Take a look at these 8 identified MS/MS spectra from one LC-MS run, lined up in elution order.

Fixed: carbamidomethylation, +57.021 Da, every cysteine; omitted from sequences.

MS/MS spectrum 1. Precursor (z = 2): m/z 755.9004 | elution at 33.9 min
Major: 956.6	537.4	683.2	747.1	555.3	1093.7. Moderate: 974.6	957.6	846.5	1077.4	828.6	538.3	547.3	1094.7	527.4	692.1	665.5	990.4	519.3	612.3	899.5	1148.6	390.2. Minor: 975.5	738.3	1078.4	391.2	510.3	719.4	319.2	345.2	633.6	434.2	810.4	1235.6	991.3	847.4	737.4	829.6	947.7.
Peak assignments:
537.4: y(5)
665.5: y(6)
828.6: y(7)
899.5: y(8)
956.6: y(9)
1093.7: y(10)
547.3: y(10)^2
319.2: b(3)
555.3: b(5)
612.3: b(6)
846.5: b(8)
974.6: b(9)
633.6: b(12)^2
519.3: y(5)-H2O
527.4: a(5)
747.1: precursor-H2O^2
829.6: y(7) iso1
847.4: b(8) iso1
957.6: y(9) iso1
975.5: b(9) iso1
1094.7: y(10) iso1
Leading candidate: FGNVHGAYKPGHVK
How sure: 0.99
Modified residues: none; Calculated monoisotopic mass: 1509.7841 Da; Precursor mass error: +1.4 ppm; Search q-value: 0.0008

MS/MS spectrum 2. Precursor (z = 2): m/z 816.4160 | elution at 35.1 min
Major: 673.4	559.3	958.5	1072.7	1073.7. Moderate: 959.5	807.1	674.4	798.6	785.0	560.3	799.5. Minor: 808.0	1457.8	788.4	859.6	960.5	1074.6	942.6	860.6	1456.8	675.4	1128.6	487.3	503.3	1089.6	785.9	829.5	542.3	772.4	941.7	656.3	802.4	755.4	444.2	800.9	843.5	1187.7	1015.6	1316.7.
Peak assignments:
503.3: y(5)
673.4: y(7)
788.4: y(8)
859.6: y(9)
1015.6: y(11)
1072.7: y(12)
1187.7: y(13)
1316.7: y(14)
444.2: b(4)
559.3: b(5)
772.4: b(8)
843.5: b(9)
1128.6: b(12)
1456.8: b(16)
542.3: b(5)-NH3
755.4: b(8)-NH3
958.5: y(10) or b(10)
807.1: precursor-H2O^2
560.3: b(5) iso1
674.4: y(7) iso1
1073.7: y(12) iso1
Leading candidate: ASREDGGVADAVASAVR picked at isotope +1
How sure: 0.99
Modified residues: none; Calculated monoisotopic mass: 1629.8071 Da; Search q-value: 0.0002

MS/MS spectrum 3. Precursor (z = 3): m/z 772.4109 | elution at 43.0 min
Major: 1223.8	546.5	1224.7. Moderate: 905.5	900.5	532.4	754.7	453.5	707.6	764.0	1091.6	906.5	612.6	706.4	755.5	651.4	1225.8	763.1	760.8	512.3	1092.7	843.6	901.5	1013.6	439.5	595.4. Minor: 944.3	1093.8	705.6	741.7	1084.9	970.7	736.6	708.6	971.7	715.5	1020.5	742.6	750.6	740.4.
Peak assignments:
706.4: y(6)
900.5: y(8)
1013.6: y(9)
1223.8: y(11)
612.6: y(11)^2
705.6: y(12)^2
905.5: b(7)
453.5: b(7)^2
1091.6: b(8)
546.5: b(8)^2
651.4: b(10)^2
736.6: b(12)^2
970.7: b(16)^2
1084.9: b(18)^2
750.6: b(6)-H2O
901.5: y(8) iso1
906.5: b(7) iso1
1092.7: b(8) iso1
1224.7: y(11) iso1
Leading candidate: IREQIQHWPLLGHMAEVEK picked at isotope +1
How sure: 0.90
Modified residues: none; Calculated monoisotopic mass: 2313.2052 Da; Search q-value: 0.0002

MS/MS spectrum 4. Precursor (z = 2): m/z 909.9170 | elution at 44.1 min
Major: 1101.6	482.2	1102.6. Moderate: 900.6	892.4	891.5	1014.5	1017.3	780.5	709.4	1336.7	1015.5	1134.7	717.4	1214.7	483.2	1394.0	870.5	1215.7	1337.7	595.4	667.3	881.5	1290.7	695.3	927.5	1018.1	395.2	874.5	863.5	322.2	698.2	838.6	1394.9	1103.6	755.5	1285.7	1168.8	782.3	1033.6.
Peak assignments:
395.2: y(3)
482.2: y(4)
595.4: y(5)
709.4: y(6)
780.5: y(7)
927.5: y(8)
1014.5: y(9)
1101.6: y(10)
1214.7: y(11)
1285.7: y(12)
717.4: b(7)
891.5: b(9)
1336.7: b(13)
874.5: b(9)-NH3
863.5: a(9)
900.6: precursor-H2O^2
483.2: y(4) iso1
1102.6: y(10) iso1
1215.7: y(11) iso1
1337.7: b(13) iso1
Leading candidate: AQSMDALSSM[+15.9949]ANISGYR picked at isotope +1
How sure: 0.99
Modified residues: oxidation on M10; Calculated monoisotopic mass: 1816.8084 Da; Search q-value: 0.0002

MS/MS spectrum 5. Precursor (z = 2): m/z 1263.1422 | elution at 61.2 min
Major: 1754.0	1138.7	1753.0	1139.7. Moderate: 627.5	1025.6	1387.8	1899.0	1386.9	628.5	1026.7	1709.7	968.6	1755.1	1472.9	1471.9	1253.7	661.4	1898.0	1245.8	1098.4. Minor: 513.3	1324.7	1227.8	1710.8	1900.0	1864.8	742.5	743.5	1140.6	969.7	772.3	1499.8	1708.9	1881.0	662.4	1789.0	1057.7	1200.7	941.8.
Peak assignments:
513.3: y(5)
627.5: y(6)
742.5: y(7)
968.6: y(9)
1025.6: y(10)
1138.7: y(11)
1324.7: y(13)
1471.9: y(14)
1753.0: y(17)
1881.0: y(18)
1098.4: y(22)^2
1200.7: b(12)
1386.9: b(14)
1499.8: b(15)
1898.0: b(19)
772.3: y(15)^2 or b(8)
969.7: y(9) iso1
1026.7: y(10) iso1
1139.7: y(11) iso1
1472.9: y(14) iso1
Leading candidate: TLDAGADKPLAFADLGPEDNPALGR picked at isotope +1
How sure: 0.99
Modified residues: none; Calculated monoisotopic mass: 2523.2605 Da; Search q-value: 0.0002

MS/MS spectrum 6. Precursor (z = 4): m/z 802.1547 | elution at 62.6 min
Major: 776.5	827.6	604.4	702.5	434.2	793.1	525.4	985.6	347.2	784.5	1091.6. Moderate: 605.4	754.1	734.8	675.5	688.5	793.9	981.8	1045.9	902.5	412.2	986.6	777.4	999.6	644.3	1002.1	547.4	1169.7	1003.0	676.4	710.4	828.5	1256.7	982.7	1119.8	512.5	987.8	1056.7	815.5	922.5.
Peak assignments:
985.6: y(9)
754.1: y(13)^2
1002.1: y(17)^2
1045.9: y(18)^2
776.5: b(16)^2
981.8: b(19)^2
412.2: y(4)-H2O
922.5: b(18)-H2O^2
827.6: y(22)^3 or y(14)^2
986.6: y(9) iso1
Leading candidate: ASGATTHVGSVFSSDFFYTTRPEVTEGLIK picked at isotope +1
How sure: 0.90
Modified residues: none; Calculated monoisotopic mass: 3203.5775 Da; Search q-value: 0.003

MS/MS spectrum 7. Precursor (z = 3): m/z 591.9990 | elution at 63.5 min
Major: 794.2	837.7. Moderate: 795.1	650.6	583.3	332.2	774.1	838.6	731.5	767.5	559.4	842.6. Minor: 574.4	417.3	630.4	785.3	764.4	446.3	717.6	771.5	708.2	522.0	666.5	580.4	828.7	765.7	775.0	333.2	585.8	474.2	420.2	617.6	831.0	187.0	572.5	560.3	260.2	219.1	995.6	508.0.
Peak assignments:
260.2: y(2)
446.3: y(4)
559.4: y(5)
630.4: y(6)
731.5: y(7)
650.6: y(12)^2
708.2: y(13)^2
765.7: y(14)^2
794.2: y(15)^2
837.7: y(16)^2
187.0: b(2)
474.2: b(5)
522.0: b(10)^2
572.5: b(11)^2
828.7: y(16)-H2O^2
585.8: precursor-H2O^3
560.3: y(5) iso1
Leading candidate: VSGDDIREGLTAIVSIK picked at isotope +1
How sure: 0.99
Modified residues: none; Calculated monoisotopic mass: 1771.9680 Da; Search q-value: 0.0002

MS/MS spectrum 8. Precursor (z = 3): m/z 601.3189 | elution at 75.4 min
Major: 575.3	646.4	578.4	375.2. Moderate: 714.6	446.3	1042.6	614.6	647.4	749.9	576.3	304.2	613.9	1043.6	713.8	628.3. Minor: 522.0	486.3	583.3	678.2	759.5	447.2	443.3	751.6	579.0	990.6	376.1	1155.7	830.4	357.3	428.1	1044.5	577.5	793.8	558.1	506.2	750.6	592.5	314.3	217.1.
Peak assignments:
304.2: y(2)
375.2: y(3)
446.3: y(4)
575.3: y(5)
646.4: y(6)
759.5: y(7)
830.4: y(8)
217.1: b(2)
443.3: b(4)
486.3: b(9)^2
1042.6: b(10)
522.0: b(10)^2
1155.7: b(11)
578.4: b(11)^2
713.8: b(14)^2
749.9: b(15)^2
357.3: y(3)-H2O
628.3: y(6)-H2O
376.1: y(3) iso1
447.2: y(4) iso1
576.3: y(5) iso1
647.4: y(6) iso1
1043.6: b(10) iso1
Leading candidate: TDLIDTQLAALAEAAER picked at isotope +1
How sure: 0.99
Modified residues: none; Calculated monoisotopic mass: 1799.9265 Da; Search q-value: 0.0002

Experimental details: The sample analysed here came from Cutibacterium granulosum DSM 20700. Protease for the digest: trypsin. Spectra were acquired by CID fragmentation; the instrument was Orbitrap Fusion Lumos. Fragment m/z values are accurate only to about 0.5.